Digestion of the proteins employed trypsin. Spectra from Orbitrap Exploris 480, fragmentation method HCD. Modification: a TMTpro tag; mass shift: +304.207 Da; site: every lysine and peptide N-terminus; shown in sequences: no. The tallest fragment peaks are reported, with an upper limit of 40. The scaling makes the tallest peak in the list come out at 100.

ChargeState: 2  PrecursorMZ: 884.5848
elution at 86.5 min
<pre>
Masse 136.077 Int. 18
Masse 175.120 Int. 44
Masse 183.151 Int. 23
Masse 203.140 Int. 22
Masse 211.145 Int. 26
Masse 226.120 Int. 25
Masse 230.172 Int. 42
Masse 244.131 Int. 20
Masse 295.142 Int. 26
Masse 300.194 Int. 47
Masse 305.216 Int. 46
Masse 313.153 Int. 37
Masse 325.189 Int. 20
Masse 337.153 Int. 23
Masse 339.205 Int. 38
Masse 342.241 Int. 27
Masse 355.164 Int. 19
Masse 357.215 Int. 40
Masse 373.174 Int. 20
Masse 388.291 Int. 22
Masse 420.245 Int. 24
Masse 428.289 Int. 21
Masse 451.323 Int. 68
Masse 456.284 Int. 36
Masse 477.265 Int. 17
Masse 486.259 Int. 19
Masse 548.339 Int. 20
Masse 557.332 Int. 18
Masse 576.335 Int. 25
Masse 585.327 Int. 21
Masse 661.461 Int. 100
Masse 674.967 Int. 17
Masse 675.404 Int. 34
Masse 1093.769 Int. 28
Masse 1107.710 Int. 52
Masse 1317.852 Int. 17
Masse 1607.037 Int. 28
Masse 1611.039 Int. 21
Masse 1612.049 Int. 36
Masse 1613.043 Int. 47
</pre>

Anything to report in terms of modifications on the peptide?
None to report.

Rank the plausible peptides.
DGVVKPLK
Reliability: firm

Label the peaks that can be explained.
661.461 = y3, 451.323 = y1, 1107.710 = b5, 305.216 = intact tag, 675.404 = b4, 1093.769 = y4, 576.335 = b3, 420.245 = b1, 548.339 = a3, 477.265 = b2, 1317.852 = b7, 674.967 = y7²⁺

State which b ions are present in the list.
b1, b2, b3, b4, b5 and b7.

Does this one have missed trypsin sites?
No missed sites.

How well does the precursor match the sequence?
The m/z calculates to 884.5793, so the error is +6.2 ppm.